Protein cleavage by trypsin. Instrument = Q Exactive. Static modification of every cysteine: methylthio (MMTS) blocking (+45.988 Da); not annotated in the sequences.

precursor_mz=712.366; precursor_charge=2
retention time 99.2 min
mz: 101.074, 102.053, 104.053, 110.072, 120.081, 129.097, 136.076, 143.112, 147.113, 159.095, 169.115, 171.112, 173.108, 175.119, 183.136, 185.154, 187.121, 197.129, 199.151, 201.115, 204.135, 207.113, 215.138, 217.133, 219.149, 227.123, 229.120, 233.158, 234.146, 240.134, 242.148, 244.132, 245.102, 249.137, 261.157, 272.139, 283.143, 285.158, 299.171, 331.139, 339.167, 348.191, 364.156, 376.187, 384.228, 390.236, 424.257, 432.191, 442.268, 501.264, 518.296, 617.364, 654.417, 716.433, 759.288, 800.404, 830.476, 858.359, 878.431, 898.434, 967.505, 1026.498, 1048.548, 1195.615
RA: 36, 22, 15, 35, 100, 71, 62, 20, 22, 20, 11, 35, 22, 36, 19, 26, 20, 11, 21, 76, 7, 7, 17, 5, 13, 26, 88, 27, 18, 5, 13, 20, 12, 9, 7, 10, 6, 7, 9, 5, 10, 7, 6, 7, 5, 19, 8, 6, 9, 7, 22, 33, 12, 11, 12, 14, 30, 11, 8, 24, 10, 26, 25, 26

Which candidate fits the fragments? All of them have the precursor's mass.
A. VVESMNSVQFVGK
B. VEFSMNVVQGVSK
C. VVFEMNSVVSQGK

Option B.

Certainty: secure, 99%
Matched peaks:
| m/z | ion |
|---|---|
| 147.113 | y1 |
| 234.146 | y2 |
| 390.236 | y4 |
| 518.296 | y5 |
| 617.364 | y6 |
| 716.433 | y7 |
| 830.476 | y8 |
| 1048.548 | y10 |
| 1195.615 | y11 |
| 229.120 | b2 |
| 376.187 | b3 |
| 501.264 | y5-NH3 |
| 348.191 | a3 |
| 244.132 | internal GVS |
| 285.158 | internal VQG |
| 384.228 | internal VVQG |
| 432.191 | internal SMNV |
| 104.053 | M immonium |
| 120.081 | F immonium |